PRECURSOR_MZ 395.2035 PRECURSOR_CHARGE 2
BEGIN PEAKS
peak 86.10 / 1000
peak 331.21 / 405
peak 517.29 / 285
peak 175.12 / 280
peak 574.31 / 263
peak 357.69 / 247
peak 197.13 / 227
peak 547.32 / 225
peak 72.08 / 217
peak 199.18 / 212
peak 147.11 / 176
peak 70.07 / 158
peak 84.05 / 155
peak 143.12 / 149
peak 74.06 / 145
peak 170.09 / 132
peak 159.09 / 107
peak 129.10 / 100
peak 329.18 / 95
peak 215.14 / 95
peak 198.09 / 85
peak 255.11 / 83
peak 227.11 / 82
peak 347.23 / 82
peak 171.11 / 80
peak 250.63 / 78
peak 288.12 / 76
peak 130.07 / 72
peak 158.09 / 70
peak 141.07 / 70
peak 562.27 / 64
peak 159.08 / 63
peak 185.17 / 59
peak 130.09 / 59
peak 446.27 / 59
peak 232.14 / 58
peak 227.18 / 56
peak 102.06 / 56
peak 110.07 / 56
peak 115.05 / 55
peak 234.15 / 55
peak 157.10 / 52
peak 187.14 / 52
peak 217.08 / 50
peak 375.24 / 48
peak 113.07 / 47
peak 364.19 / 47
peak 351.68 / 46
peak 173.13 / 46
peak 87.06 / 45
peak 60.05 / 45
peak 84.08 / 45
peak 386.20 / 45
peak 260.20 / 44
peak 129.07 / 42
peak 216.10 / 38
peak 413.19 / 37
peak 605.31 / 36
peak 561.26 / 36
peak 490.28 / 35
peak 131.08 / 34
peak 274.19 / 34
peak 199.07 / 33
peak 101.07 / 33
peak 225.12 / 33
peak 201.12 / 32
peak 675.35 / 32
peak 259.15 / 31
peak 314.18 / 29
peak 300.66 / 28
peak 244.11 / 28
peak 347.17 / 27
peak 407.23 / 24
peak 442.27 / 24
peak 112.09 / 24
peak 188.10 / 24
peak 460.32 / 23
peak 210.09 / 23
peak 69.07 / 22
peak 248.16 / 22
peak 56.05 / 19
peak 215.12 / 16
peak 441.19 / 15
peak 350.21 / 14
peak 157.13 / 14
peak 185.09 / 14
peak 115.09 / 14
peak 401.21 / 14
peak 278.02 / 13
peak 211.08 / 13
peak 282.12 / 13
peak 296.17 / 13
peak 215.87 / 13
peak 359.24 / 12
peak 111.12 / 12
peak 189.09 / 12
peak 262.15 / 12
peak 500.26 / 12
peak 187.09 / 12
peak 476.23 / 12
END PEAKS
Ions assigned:
  175.12 y1
  274.19 y2
  331.21 y3
  517.29 y4
  259.15 y4++
  574.31 y5
  675.35 y6
  115.05 b2
  216.10 b3
  158.09 y1-NH3
  314.18 y3-NH3
  500.26 y4-NH3
  250.63 y4-NH3++
  329.18 y6-H2O++
  357.69 y7-H2O++
  198.09 b3-H2O
  255.11 b4-H2O
  87.06 a2
  188.10 a3
  386.20 precursor-H2O++
  72.08 immonium V
  74.06 immonium T
  112.09 immonium R-NH3
  159.09 immonium W
Sequences that fit:
#1 GGTGWGVR [99%]
Precursor error: -0.6 ppm
Bonds covered: 6 of 7
Species: Frankia alni
Stretches of unproven order: none

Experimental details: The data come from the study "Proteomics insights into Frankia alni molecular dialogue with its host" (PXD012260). Species sampled: Frankia alni ACN14a. Sample details: strain: ACN14a. Digested with trypsin. The instrument was Q Exactive.